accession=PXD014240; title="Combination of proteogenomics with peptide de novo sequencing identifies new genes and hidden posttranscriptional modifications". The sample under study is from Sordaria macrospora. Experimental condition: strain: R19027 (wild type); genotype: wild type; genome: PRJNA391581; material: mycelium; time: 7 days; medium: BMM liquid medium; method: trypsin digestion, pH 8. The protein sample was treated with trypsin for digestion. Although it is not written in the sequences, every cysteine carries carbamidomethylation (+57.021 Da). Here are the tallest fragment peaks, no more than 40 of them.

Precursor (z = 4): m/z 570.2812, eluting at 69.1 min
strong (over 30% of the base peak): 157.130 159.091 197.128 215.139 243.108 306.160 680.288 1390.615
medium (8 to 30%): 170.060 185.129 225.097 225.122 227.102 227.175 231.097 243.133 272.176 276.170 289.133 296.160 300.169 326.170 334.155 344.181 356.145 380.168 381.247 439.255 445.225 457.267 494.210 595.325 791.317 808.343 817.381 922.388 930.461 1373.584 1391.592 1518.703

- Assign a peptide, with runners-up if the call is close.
  EIALWFKPEELNQWNHHS
Estimated probability: 99%

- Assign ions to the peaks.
  Imm-W = 159.091 | internal-IA = 185.129 | a2 = 215.139 | y2-H2O = 225.097 | b2-H2O = 225.122 | internal-PE = 227.102 | y2 = 243.108 | b2 = 243.133 | internal-LW-CO = 272.176 | internal-FK = 276.170 | b3-H2O = 296.160 | internal-LW = 300.169 | internal-WF-CO = 306.160 | internal-WF = 334.155 | internal-PEE = 356.145 | y3 = 380.168 | y4 = 494.210 | b5-H2O = 595.325 | y5 = 680.288 | y6-NH3 = 791.317 | y6 = 808.343 | y7 = 922.388 | y11-NH3 = 1373.584 | y11 = 1390.615 | y12 = 1518.703

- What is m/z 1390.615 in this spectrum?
  Assignment for m/z 1390.615: y11, i.e. the last 11 residues (PEELNQWNHHS), charge 1+.

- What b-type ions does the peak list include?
  b2.

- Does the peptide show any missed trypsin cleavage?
  No site was missed.

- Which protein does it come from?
  Nucleoside diphosphate kinase (SMACR_04392, A0A8S8ZKY4), residues 255 to 272.